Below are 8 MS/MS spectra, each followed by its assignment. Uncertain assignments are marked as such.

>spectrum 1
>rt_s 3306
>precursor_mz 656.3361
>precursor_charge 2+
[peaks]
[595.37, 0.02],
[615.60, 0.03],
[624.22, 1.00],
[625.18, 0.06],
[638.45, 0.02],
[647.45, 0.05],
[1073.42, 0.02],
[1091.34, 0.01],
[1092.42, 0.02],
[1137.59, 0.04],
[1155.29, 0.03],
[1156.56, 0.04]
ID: [TMTpro]-TM[Oxidation]QNLNDR
Reliability: 60%
Peak identities: 1137.59 (b7), 647.45 (parent-H2O^2)

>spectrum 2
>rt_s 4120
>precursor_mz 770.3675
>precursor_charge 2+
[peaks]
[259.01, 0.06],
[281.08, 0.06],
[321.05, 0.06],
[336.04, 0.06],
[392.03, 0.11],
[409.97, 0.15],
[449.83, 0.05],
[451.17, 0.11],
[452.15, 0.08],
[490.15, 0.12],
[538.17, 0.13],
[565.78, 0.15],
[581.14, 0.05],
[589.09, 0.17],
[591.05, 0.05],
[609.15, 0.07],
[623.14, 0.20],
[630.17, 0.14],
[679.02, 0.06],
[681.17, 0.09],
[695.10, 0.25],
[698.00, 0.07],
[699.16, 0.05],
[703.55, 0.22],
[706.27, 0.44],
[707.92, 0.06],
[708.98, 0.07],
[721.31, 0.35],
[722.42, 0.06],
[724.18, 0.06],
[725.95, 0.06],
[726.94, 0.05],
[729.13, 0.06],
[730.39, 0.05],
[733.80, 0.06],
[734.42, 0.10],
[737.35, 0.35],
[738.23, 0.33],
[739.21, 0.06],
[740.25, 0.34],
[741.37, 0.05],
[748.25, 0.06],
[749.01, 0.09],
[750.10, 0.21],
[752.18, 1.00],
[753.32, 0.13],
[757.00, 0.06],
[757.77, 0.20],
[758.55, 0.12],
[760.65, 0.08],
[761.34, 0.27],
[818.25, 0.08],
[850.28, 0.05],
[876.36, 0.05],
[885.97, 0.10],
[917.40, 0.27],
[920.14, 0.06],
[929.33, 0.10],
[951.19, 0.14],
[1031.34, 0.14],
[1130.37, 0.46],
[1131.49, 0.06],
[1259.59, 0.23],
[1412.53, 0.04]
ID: [TMTpro]-GQVGGDVNVEM[Oxidation]D
Reliability: 99%
Precursor error: -0.2 ppm; Taxon: Homo sapiens
Peak identities: 281.08 (y2), 409.97 (y3), 623.14 (y5), 951.19 (y9), 490.15 (b2), 589.09 (b3), 818.25 (b6), 917.40 (b7), 1031.34 (b8), 1130.37 (b9), 1259.59 (b10), 392.03 (y3-H2O), 876.36 (y8-H2O), 761.34 (parent-H2O^2), 1131.49 (b9+i)

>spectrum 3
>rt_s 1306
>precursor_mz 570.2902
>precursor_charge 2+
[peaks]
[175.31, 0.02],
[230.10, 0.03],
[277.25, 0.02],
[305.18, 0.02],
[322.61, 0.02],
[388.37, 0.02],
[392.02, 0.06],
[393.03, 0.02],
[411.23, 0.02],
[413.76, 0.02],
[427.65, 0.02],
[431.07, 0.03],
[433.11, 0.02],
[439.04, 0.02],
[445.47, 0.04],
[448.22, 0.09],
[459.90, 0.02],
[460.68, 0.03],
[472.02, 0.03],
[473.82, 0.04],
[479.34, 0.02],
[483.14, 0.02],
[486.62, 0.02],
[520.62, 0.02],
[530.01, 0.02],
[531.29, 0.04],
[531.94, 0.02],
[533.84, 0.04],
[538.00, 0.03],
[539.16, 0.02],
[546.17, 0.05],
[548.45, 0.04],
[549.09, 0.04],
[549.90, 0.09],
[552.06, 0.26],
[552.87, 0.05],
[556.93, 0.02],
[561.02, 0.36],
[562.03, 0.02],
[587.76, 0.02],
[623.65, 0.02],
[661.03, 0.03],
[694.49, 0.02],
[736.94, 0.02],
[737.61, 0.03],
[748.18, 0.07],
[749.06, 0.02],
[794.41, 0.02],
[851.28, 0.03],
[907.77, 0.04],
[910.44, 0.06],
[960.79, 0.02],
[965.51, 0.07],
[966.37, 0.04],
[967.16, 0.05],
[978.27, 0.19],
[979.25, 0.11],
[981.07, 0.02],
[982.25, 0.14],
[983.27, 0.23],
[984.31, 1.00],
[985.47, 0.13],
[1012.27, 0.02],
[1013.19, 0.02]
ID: [TMTpro]-SSSGGGGGGGR
Reliability: 85%
Precursor error: +0.6 ppm; Taxon: Homo sapiens
Peak identities: 748.18 (y10), 392.02 (b1), 479.34 (b2), 794.41 (b7), 851.28 (b8), 965.51 (b10), 561.02 (parent-H2O^2), 393.03 (b1+i), 749.06 (y10+i), 966.37 (b10+i)

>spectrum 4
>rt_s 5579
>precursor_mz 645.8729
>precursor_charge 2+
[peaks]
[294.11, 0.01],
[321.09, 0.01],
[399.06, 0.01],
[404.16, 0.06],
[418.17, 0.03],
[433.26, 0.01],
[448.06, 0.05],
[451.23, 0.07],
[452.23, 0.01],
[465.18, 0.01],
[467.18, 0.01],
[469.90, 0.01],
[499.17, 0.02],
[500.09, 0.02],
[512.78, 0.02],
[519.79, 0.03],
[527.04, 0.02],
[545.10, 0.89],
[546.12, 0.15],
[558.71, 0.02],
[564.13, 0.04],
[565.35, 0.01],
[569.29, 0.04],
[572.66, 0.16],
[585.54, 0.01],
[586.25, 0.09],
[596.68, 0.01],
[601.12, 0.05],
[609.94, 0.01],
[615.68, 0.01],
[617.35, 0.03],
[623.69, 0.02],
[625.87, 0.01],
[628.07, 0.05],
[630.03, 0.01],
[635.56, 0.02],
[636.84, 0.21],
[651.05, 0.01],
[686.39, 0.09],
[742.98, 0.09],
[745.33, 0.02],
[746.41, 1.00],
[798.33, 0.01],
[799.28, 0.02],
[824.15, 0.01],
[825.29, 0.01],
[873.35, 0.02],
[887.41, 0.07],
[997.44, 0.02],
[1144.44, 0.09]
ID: [TMTpro]-IQVTPPGFQ
Reliability: 99%
Precursor error: +0.6 ppm; Taxon: Homo sapiens
Peak identities: 448.06 (y4), 545.10 (y5), 745.33 (y7), 873.35 (y8), 418.17 (b1), 746.41 (b4), 997.44 (b7), 1144.44 (b8), 617.35 (a3), 636.84 (parent-H2O^2)

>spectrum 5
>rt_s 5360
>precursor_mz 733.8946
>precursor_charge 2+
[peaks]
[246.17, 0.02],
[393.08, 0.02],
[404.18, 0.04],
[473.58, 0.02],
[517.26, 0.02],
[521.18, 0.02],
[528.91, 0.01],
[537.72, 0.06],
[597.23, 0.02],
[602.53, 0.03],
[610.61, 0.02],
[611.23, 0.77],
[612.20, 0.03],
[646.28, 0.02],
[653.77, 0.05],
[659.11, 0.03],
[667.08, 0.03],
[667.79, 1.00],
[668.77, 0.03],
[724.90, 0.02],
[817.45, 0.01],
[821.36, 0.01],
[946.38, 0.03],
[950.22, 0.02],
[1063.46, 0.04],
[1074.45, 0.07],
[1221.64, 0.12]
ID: [TMTpro]-VLEGNEQFIN
Reliability: 90%
Precursor error: +0.6 ppm
Peak identities: 393.08 (y3), 521.18 (y4), 1063.46 (y9), 404.18 (b1), 517.26 (b2), 646.28 (b3), 817.45 (b5), 946.38 (b6), 1074.45 (b7), 1221.64 (b8)

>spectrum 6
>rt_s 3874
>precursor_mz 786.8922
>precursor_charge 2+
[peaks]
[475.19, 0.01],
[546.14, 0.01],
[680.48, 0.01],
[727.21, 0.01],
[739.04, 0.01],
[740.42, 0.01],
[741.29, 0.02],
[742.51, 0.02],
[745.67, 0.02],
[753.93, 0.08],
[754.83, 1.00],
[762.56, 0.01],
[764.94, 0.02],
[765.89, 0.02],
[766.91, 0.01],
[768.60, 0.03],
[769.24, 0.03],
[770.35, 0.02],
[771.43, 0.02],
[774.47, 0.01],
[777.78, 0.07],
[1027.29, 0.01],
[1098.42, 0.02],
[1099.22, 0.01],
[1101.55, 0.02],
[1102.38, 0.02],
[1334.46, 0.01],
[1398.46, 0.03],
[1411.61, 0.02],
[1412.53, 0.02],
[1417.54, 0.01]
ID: [TMTpro]-GLAM[Oxidation]GGGGGASFDR
Reliability: 60%
Peak identities: 1398.46 (b13), 777.78 (parent-H2O^2)

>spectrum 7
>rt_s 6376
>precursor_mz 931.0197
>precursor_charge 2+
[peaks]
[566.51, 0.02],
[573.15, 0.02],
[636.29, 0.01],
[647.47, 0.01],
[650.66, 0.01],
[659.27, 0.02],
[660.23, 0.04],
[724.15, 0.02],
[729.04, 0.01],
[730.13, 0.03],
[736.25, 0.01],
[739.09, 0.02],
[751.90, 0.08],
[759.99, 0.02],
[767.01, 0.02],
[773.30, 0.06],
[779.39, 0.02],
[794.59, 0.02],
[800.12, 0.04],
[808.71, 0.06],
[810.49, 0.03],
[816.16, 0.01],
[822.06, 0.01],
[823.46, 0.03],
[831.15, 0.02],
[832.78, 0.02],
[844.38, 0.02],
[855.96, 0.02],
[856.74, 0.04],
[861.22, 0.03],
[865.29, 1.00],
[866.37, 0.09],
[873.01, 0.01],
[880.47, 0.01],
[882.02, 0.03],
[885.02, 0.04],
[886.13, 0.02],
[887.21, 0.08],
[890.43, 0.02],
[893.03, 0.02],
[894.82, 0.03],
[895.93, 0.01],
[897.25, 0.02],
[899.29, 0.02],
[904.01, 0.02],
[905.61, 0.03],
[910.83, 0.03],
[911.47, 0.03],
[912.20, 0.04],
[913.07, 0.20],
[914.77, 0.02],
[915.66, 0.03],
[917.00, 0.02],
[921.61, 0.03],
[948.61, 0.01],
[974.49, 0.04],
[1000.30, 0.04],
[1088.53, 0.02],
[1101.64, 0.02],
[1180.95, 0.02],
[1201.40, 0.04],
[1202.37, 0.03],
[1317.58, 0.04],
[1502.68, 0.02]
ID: [TMTpro]-NQILNLTTDNANIL
Reliability: 90%
Precursor error: -1.5 ppm; Taxon: Homo sapiens
Peak identities: 861.22 (y8), 974.49 (y9), 1088.53 (y10), 1201.40 (y11), 660.23 (b3), 773.30 (b4), 887.21 (b5), 1000.30 (b6), 1101.64 (b7), 1317.58 (b9)

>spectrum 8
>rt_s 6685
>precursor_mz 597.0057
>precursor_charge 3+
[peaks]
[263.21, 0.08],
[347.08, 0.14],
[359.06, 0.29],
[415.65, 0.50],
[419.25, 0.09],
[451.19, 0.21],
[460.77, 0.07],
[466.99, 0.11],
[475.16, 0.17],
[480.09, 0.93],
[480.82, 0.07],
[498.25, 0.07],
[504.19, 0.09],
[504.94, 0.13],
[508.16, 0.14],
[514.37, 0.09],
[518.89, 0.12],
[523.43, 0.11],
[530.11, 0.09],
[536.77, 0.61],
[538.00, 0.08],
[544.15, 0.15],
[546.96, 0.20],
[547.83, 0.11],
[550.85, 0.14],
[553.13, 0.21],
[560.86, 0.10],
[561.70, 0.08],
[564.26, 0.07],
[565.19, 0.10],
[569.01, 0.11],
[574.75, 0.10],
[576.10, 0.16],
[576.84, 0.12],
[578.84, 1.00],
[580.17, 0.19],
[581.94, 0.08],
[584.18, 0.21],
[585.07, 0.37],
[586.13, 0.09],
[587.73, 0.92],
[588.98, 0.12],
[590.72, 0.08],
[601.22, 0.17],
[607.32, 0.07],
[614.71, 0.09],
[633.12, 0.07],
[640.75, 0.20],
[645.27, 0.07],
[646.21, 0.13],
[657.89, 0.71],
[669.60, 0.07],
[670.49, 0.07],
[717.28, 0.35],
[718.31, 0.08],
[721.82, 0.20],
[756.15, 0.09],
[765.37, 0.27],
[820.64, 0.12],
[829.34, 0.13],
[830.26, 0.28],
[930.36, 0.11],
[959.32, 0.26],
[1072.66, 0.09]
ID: [TMTpro]-NVQALEIELQSQL
Reliability: 90%
Precursor error: -0.1 ppm; Taxon: Homo sapiens
Peak identities: 347.08 (y3), 475.16 (y4), 419.25 (b1), 646.21 (b3), 480.09 (b6^2), 536.77 (b7^2), 601.22 (b8^2), 657.89 (b9^2), 721.82 (b10^2), 765.37 (b11^2), 829.34 (b12^2), 415.65 (b5^2 or y7^2), 717.28 (y6 or b4), 830.26 (y7 or b5), 959.32 (y8 or b6), 1072.66 (b7 or y9)

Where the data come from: The sample material stems from Homo sapiens. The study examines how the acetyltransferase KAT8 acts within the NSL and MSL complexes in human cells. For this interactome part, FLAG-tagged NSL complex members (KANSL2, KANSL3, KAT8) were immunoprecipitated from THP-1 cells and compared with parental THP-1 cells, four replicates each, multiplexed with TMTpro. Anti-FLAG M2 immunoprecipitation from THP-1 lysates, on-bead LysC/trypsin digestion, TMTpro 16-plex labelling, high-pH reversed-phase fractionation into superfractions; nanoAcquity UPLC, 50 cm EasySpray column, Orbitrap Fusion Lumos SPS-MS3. The sample: strain: THP-1; material: cells, anti-FLAG immunoprecipitate; treatment: anti-FLAG pull-down; mixed bait: parental, FLAG-KANSL2, FLAG-KANSL3, FLAG-KAT8. The proteins underwent trypsin digestion. The fragmentation method was CID, and the measurements were made on Orbitrap Fusion Lumos. Low-resolution MS/MS; allow 0.5 m/z on fragment masses.